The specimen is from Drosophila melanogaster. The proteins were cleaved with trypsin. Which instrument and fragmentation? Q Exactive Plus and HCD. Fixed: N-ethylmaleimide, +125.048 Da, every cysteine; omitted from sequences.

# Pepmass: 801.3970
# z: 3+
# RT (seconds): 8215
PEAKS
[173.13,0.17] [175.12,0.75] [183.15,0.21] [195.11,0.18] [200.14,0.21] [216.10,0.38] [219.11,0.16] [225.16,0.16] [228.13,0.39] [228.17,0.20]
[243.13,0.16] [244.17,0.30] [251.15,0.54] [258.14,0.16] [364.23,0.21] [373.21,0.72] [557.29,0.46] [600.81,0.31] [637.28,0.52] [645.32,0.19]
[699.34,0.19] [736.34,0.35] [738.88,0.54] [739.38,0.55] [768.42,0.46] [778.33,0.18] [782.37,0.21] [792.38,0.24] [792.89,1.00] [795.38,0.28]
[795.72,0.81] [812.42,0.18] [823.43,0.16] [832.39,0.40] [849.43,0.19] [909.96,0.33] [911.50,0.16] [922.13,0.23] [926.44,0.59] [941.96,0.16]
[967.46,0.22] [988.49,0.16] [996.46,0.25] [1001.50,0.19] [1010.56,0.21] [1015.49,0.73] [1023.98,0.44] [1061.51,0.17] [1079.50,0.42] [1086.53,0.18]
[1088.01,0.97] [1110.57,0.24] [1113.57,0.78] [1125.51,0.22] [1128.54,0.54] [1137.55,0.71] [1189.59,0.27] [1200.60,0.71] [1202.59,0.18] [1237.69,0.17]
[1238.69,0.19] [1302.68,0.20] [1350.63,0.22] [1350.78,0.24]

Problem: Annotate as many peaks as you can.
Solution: internal PP = 195.11, internal VQ-CO = 200.14, internal VQ = 228.13, b2 = 228.17, y2-H2O = 258.14, y3 = 373.21, y9(2+) = 557.29, y10(2+) = 600.81, b10(2+) = 645.32, y12(2+) = 738.88, y12(2+) M+1 = 739.38, parent-NH3(3+) = 795.72, y15(2+) = 909.96, b7 = 926.44, b15(2+) = 941.96, b16(2+) = 1015.49, y16(2+) = 1023.98, y17-NH3(2+) = 1079.50, y17(2+) = 1088.01, y9 = 1113.57, b18(2+) = 1128.54, y18(2+) = 1137.55, y10 = 1200.60, b9 = 1202.59

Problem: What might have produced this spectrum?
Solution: KVQCNLDYISPPRENFPEK
Certainty: 99%
Next best: none

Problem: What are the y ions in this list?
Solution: y3, y9, y10, y12, y15, y16, y17 and y18.

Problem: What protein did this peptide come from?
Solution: Staphylococcal nuclease domain-containing protein 1 (Tudor-SN, Q9W0S7), residues 429 to 447.